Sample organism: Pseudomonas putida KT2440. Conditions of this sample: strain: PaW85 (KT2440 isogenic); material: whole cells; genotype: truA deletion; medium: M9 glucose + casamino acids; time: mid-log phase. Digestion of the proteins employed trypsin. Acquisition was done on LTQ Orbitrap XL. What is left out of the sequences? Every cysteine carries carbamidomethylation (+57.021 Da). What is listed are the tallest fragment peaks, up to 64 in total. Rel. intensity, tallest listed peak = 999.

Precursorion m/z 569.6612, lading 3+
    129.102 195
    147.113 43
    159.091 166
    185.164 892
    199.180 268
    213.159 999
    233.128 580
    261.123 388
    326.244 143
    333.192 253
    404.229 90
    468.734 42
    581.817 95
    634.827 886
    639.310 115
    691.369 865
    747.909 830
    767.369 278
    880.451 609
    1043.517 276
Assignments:
129.102,y1-H2O
147.113,y1
159.091,imm. W
185.164,a2
213.159,b2
326.244,b3
333.192,y2
404.229,y3
634.827,y12++
691.369,y13++
747.909,y14++
Top hit: VLIIGSGGREHALAWK, probability 90%
Theoretical neutral mass: 1705.9628 Da
Explained intensity: 67%
Backbone bonds with an ion: 6 of 15
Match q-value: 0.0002
Species: Pseudomonas putida
Observed mass: 1705.962 Da
Order not shown by the fragments: V1-L2, G5-L13